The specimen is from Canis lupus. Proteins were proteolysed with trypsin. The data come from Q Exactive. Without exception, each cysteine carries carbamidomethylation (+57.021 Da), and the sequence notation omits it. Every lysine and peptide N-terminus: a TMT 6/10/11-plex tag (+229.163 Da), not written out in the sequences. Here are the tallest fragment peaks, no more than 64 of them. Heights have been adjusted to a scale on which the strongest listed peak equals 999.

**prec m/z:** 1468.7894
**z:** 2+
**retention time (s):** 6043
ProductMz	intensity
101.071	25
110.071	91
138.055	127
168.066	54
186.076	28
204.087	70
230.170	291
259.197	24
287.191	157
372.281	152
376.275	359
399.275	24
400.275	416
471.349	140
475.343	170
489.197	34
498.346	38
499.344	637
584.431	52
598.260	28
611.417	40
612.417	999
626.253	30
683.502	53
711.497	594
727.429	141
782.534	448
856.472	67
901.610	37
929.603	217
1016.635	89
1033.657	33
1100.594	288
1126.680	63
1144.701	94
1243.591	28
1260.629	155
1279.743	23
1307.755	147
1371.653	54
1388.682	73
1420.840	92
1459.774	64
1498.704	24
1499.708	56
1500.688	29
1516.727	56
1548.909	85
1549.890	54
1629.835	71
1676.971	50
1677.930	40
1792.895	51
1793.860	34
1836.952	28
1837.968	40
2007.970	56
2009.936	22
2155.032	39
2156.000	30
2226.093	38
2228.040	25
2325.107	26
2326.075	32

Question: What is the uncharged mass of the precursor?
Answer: 2935.564 Da, found by subtracting 1.00728 from the m/z and multiplying the difference by 2.

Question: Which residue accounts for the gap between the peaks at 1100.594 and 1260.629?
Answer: The residue mass of cysteine (C) with carbamidomethylation is 160.031, which matches the gap of 160.035.

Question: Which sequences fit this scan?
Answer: GLVLVAFSQYLQQCPFEDHVK 99%

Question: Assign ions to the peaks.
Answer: y1 +K = 376.275 | y2 +V = 475.343 | y4 +DH = 727.429 | y5 +E = 856.472 | y7 +PF = 1100.594 | y8 +C = 1260.629 | y9 +Q = 1388.682 | y10 +Q = 1516.727 | y11 +L = 1629.835 | y12 +Y = 1792.895 | y14 +SQ = 2007.970 | y15 +F = 2155.032 | y16 +A = 2226.093 | b1 +G = 287.191 | b2 +L = 400.275 | b3 +V = 499.344 | b5 +LV = 711.497 | b6 +A = 782.534 | b7 +F = 929.603 | b8 +S = 1016.635 | b9 +Q = 1144.701 | b10 +Y = 1307.755 | b11 +L = 1420.840 | b12 +Q = 1548.909 | b13 +Q = 1676.971 | y8-NH3 = 1243.591 | y9-NH3 = 1371.653 | y10-NH3 = 1499.708 | b9-H2O = 1126.680 | a1 = 259.197 | a2 = 372.281 | a3 = 471.349 | a5 = 683.502 | a7 = 901.610 | precursor-H2O++ = 1459.774 | internal PFED = 489.197 | internal PFEDH = 626.253 | immonium Q = 101.071 | immonium H = 110.071 | cleaved tag = 230.170

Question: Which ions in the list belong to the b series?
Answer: b1, b2, b3, b5, b6, b7, b8, b9, b10, b11, b12 and b13.

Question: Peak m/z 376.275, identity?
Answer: m/z 376.275 is assigned as y1, that is, the last residue (K), charge 1+.

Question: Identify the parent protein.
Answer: Albumin (ALB, P49822), residues 45 to 65.